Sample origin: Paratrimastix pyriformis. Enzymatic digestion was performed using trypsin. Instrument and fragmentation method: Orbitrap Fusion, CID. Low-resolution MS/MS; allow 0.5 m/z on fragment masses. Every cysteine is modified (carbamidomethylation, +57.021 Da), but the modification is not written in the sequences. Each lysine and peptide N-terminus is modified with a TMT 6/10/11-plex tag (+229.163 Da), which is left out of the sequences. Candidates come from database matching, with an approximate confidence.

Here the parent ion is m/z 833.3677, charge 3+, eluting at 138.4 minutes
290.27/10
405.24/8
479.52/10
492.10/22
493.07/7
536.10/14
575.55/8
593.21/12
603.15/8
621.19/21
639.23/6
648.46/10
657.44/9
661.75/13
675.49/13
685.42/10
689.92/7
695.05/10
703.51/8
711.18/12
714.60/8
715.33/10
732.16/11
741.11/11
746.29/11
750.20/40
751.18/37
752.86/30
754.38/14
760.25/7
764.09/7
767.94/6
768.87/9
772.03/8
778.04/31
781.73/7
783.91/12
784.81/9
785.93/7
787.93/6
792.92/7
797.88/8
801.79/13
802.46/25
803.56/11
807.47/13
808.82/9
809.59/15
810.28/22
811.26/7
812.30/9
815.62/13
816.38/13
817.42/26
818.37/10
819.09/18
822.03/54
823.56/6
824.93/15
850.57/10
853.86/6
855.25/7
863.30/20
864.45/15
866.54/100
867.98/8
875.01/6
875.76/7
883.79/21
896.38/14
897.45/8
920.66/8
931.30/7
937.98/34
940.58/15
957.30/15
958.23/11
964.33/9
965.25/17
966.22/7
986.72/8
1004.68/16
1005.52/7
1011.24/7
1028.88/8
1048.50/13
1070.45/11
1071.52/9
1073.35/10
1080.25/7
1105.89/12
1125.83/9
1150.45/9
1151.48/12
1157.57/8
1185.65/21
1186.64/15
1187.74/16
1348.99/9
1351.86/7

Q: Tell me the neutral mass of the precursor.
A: Applying (m/z − 1.00728) × 3 yields 2497.081 Da.

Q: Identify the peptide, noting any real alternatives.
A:
#1 CTFDGFLDYGETIEESDDR [firm]

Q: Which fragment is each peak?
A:
* 405.24 = y3
* 492.10 = y4
* 621.19 = y5
* 750.20 = y6
* 863.30 = y7
* 964.33 = y8
* 1150.45 = y10
* 657.44 = y11++
* 714.60 = y12++
* 1004.68 = y17++
* 810.28 = b5
* 957.30 = b6
* 1070.45 = b7
* 767.94 = b11++
* 875.01 = b13++
* 603.15 = y5-H2O
* 732.16 = y6-H2O
* 1157.57 = a8
* 493.07 = y4 iso1
* 811.26 = b5 iso1
* 958.23 = b6 iso1
* 1071.52 = b7 iso1

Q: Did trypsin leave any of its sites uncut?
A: There are none.

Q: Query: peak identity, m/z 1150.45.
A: Assignment for m/z 1150.45: y10, i.e. the last 10 residues (GETIEESDDR), charge 1+.